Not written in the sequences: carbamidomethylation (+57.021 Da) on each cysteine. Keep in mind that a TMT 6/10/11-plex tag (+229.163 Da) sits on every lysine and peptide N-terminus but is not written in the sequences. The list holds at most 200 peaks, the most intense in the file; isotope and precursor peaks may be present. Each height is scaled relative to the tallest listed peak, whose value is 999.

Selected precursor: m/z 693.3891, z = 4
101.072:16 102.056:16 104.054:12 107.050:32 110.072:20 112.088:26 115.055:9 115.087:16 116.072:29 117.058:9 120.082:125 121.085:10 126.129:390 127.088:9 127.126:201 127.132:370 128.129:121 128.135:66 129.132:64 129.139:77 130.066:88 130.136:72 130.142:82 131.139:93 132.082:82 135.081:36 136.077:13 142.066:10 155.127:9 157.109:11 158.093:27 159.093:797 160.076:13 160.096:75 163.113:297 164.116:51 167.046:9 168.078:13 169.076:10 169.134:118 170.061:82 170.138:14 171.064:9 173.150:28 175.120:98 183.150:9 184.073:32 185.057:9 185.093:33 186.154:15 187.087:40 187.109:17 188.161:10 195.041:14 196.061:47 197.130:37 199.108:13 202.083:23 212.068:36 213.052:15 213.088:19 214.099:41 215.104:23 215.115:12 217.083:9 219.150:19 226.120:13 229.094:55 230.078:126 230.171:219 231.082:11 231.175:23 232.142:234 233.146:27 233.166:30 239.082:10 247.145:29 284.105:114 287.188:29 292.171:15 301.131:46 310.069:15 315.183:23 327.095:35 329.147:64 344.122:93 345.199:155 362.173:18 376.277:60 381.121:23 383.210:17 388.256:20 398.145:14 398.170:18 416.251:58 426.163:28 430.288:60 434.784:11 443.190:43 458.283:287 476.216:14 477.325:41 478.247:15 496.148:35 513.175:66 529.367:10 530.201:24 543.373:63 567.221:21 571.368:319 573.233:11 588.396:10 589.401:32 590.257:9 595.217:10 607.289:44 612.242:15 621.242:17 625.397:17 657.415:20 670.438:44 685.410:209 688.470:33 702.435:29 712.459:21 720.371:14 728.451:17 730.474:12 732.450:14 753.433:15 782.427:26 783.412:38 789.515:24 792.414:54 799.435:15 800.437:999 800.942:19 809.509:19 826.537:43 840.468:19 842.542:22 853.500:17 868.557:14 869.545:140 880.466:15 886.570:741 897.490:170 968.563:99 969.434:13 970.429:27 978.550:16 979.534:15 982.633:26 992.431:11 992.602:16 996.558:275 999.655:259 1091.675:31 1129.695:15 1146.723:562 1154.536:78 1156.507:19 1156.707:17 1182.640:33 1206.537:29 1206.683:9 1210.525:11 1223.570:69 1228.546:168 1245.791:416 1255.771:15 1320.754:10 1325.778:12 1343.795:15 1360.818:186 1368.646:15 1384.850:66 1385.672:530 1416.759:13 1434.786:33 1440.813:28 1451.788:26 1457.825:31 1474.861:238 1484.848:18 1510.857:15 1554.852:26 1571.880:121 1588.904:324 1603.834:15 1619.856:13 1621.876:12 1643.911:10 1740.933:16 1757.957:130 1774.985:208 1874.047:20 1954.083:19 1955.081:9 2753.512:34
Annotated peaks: b5 800.437 | Imm-W 159.093 | y6 886.570 | y8 1146.723 | y9 1245.791 | tag reporter 126.129 | tag reporter 127.132 | y12 1588.904 | b3 571.368 | b2 458.283 | b7 996.558 | y7 999.655 | y11 1474.861 | intact tag 230.171 | b4 685.410 | y13 1774.985 | tag reporter 127.126 | y10 1360.818 | b6 897.490 | b1 345.199 | y6-NH3 869.545 | y13-NH3 1757.957 | internal ND 230.078 | Imm-F 120.082 | y12-NH3 1571.880 | tag reporter 128.129 | internal PV-CO 169.134 | a7 968.563 | y1 175.120 | tag reporter 131.139 | internal NND 344.122 | tag reporter 130.142 | tag reporter 129.139 | Imm-W+i 160.096 | tag reporter 130.136 | tag reporter 128.135 | tag reporter 129.132 | internal NDV 329.147 | a3 543.373 | a2 430.288 | internal NN 229.094 | internal WN 301.131 | internal NNDV 443.190 | b5-NH3 783.412 | internal PV 197.130 | y4 688.470 | internal DP-CO 185.093 | b8 1182.640 | y3 589.401 | y11-NH3 1457.825 | internal VF 247.145 | y1-NH3 158.093 | b5-H2O 782.427 | y7-NH3 982.633 | Imm-R-NH3 112.088 | y5 789.515 | internal WNND 530.201 | internal ND-CO 202.083 | internal DV 215.104 | intact tag+i 231.175 | internal PTVGK 712.459 | y14 1874.047 | a4 657.415 | y15-NH3 1954.083 | internal DP 213.088 | internal VF-CO 219.150 | internal DVF 362.173 | internal DV-CO 187.109 | internal PVW 383.210 | b7-H2O 978.550 | b7-NH3 979.534 | y10-NH3 1343.795 | y8-NH3 1129.695 | b6-NH3 880.466 | internal NDVF 476.216 | y6-H2O 868.557 | internal PV-CO+i 170.138 | internal PT 199.108 | internal ND+i 231.082 | y6-H2O²⁺ 434.784 | y1-H2O 157.109 | Imm-F+i 121.085 | y15-NH3+i 1955.081
Interpretation: DLINDPVWNNDVFLPTVGKR
Certainty: near certain
Theoretical neutral mass: 2769.5219 Da | Cleavages seen: 18 of 19 | From protein: Malate dehydrogenase (mdh, Q0K8F5) | Protein positions: 208-227 | Residues whose order the peaks leave open: G18-K19

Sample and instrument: Species sampled: Cupriavidus necator H16. Recorded for this sample: strain: H16; material: cells. Proteins were digested with trypsin. The data come from Q Exactive. The peak lists were processed by MaxQuant, which moves fragments of known charge to their 1+ m/z.